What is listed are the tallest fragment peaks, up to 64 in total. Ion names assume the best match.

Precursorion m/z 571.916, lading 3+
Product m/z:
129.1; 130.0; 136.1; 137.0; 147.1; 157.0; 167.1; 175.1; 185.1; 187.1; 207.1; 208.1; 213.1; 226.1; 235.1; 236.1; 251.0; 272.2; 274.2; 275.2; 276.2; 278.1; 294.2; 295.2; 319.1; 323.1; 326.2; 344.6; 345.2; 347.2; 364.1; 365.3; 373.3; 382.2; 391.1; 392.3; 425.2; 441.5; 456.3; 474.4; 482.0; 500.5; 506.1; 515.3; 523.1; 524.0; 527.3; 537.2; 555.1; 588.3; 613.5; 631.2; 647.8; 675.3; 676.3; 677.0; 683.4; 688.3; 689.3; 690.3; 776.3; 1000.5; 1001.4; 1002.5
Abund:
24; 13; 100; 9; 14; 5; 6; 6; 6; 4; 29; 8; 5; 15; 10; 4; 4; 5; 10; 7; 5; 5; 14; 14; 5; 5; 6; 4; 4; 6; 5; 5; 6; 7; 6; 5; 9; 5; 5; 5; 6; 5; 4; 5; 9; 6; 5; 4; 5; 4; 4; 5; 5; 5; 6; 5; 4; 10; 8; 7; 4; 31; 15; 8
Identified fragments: 129.1 = y1-H2O | 136.1 = immonium Y | 147.1 = y1 | 207.1 = a2 | 213.1 = y3(2+) | 235.1 = b2 | 294.2 = y2 | 391.1 = b4-H3PO4 | 425.2 = y3 | 588.3 = y4 | 613.5 = y10(2+) | 647.8 = y11-H3PO4(2+) | 675.3 = y5 | 688.3 = y11-NH3(2+) or y11-H2O(2+) | 1000.5 = y8 | 1001.4 = y8 isotope
Best hit: YASS[+79.9663]PKPNNSYMFK
Reliability: 0.95
Runners-up: YAS[+79.9663]SPKPNNSYMFK, 0.05
Share of listed intensity explained: 49%
Cleavages seen: 8 of 13
Stretches of unproven order: Y1-A2, S3-S4, P5-K6, P7-N9

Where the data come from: The analysed material came from Mus musculus. Measurements were performed with Orbitrap Fusion Lumos as the instrument. Expect fragment mass errors of up to 0.5 m/z.